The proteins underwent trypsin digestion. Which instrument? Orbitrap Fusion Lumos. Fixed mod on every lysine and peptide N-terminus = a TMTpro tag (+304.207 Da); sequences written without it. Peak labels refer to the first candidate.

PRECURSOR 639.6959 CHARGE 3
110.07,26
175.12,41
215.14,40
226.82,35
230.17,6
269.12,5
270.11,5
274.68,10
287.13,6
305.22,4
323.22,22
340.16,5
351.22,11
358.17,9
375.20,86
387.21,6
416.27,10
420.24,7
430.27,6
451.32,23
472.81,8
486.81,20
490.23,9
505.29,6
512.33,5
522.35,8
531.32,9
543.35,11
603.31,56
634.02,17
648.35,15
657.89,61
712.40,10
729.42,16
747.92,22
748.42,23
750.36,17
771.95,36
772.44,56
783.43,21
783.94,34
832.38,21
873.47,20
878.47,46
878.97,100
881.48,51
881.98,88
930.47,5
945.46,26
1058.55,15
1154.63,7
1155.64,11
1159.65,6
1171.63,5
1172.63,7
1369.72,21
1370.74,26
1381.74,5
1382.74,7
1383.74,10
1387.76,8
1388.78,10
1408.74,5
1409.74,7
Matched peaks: 175.12: y1; 274.68: b2^2; 287.13: y2-17; 305.22: whole tag; 358.17: y3-17; 375.20: y3; 430.27: b5^2; 486.81: b6^2; 490.23: y4; 531.32: b2-17; 543.35: b7^2; 603.31: y5; 634.02: p-17^3; 657.89: b9^2; 729.42: b4-17; 771.95: b11^2; 772.44: b11^2 iso1; 832.38: y7; 945.46: y8; 1058.55: y9; 1171.63: y10; 1369.72: y12; 1370.74: y12 iso1
Call: SRPTIIINDLDAER
Confidence: 99%
Calculated monoisotopic mass: 1916.0652 Da
Precursor mass error: +0.4 ppm
Matched intensity: 43%
Backbone bonds with an ion: 9 of 13
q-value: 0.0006